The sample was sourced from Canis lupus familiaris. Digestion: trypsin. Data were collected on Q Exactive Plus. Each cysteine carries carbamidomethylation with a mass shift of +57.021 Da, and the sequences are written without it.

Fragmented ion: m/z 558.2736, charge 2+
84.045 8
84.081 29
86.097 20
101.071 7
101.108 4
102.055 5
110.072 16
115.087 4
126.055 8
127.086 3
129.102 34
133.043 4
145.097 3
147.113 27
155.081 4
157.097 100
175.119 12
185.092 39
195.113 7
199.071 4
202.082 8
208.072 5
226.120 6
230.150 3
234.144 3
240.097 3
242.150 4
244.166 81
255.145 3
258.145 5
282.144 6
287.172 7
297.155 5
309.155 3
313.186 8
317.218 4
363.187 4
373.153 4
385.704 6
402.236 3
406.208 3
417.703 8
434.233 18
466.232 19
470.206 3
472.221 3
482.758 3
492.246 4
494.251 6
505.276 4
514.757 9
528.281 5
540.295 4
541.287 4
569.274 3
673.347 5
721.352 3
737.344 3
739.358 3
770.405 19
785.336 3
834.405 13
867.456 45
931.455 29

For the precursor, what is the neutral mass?
(m/z − 1.00728) × 2 = 1114.533 Da.

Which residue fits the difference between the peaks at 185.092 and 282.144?
The interval measures 97.052 and matches proline (P), residue mass 97.053.

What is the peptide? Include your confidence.
SPPPM[Oxidation]QVSEK [99%]

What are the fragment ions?
Imm-E-H2O = 84.045, Imm-K-NH3 = 84.081, Imm-Q = 101.071, Imm-K = 101.108, Imm-E = 102.055, y_1-H2O+ = 129.102, y_1+ = 147.113, a_2+ = 157.097, b_2+ = 185.092, y_2-H2O+ = 258.145, b_3+ = 282.144, y_3+ = 363.187, internal PM[Oxidation]Q = 373.153, y_7-CH4SO++ = 385.704, y_7++ = 417.703, y_8-CH4SO++ = 434.233, y_8++ = 466.232, internal PPM[Oxidation]Q = 470.206, internal PM[Oxidation]QV = 472.221, y_9-CH4SO++ = 482.758, y_9++ = 514.757, internal PPM[Oxidation]QV = 569.274, y_6-CH4SO+ = 673.347, y_6+ = 737.344, y_7-CH4SO+ = 770.405, y_7+ = 834.405, y_8-CH4SO+ = 867.456, y_8+ = 931.455

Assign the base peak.
m/z 157.097, ion a_2+, the first 2 residues (SP), charge 1+, minus CO.